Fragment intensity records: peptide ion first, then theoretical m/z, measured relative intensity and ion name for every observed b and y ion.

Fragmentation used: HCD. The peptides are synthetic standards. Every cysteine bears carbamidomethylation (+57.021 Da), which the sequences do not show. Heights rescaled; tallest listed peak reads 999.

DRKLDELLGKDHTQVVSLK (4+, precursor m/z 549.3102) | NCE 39
#1 147.113	999 = y1+
#2 257.161	60 = b4++
#3 260.197	290 = y2+
#4 272.135	90 = b2+
#5 314.674	280 = b5++
#6 347.229	380 = y3+
#7 379.196	150 = b6++
#8 400.230	130 = b3+
#9 435.738	180 = b7++
#10 446.297	160 = y4+
#11 456.269	60 = y8++
#12 492.280	80 = b8++
#13 513.314	130 = b4+
#14 513.783	80 = y9++
#15 545.366	110 = y5+
#16 550.625	90 = b14+++
#17 606.341	300 = y11++
#18 628.341	410 = b5+
#19 642.351	130 = b11++
#20 662.883	170 = y12++
#21 673.424	90 = y6+
#22 710.881	70 = b12++
#23 757.384	340 = b6+
#24 774.472	100 = y7+
#25 825.434	50 = b14++
#26 870.468	200 = b7+
#27 911.531	50 = y8+

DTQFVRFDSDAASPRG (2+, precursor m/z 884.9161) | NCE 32
#1 217.082	20 = b2+
#2 329.193	70 = y3+
#3 345.140	100 = b3+
#4 416.225	70 = y4+
#5 487.262	30 = y5+
#6 492.209	90 = b4+
#7 558.299	769 = y6+
#8 591.277	30 = b5+
#9 712.849	30 = y13++
#10 747.378	40 = b6+
#11 760.358	290 = y8+
#12 776.879	30 = y14++
#13 827.403	999 = y15++
#14 847.400	80 = b15++
#15 875.385	110 = y9+
#16 894.447	40 = b7+
#17 1009.474	280 = b8+
#18 1022.454	170 = y10+
#19 1096.506	50 = b9+
#20 1211.533	450 = b10+
#21 1353.607	70 = b12+
#22 1440.639	100 = b13+

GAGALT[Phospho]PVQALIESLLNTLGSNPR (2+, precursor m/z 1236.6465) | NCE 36
#1 129.066	70 = b2+
#2 175.119	240 = y1+
#3 186.087	180 = b3+
#4 257.124	380 = b4+
#5 272.172	390 = y2+
#6 370.208	240 = b5+
#7 386.215	150 = y3+
#8 473.247	90 = y4+
#9 530.268	450 = y5+
#10 643.352	290 = y6+
#11 744.400	170 = y7+
#12 858.443	480 = y8+
#13 961.539	240 = y18++
#14 971.527	509 = y9+
#15 1084.611	340 = y10+
#16 1171.643	839 = y11+
#17 1300.686	999 = y12+
#18 1413.770	769 = y13+
#19 1526.854	729 = y14+
#20 1597.891	609 = y15+
#21 1725.949	440 = y16+
#22 1922.071	180 = y18+

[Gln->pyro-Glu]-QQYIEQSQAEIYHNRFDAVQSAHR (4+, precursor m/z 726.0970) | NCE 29
#1 175.119	230 = y1+
#2 200.107	50 = y5+++
#3 240.098	649 = b2+
#4 403.161	999 = b3+
#5 516.245	170 = b4+
#6 571.957	60 = y14+++
#7 598.306	100 = y5+
#8 638.650	110 = y16+++
#9 650.829	140 = y11++
#10 681.337	80 = y17+++
#11 697.374	70 = y6+
#12 710.347	480 = y18+++
#13 719.358	320 = y12++
#14 753.033	210 = y19+++
#15 768.411	180 = y7+
#16 796.048	609 = y20+++
#17 800.890	470 = y13++
#18 833.742	190 = y21+++
#19 857.432	370 = y14++
#20 883.438	90 = y8+
#21 921.953	330 = y15++
#22 957.472	519 = y16++
#23 1021.501	240 = y17++
#24 1030.506	70 = y9+
#25 1065.017	440 = y18++
#26 1129.047	80 = y19++
#27 1152.538	60 = b19++
#28 1193.568	60 = y20++

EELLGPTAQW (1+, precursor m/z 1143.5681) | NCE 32
#1 205.097	140 = y1+
#2 259.092	629 = b2+
#3 333.156	430 = y2+
#4 372.177	699 = b3+
#5 404.193	120 = y3+
#6 602.293	999 = y5+
#7 659.315	400 = y6+
#8 772.399	90 = y7+
#9 811.420	150 = b8+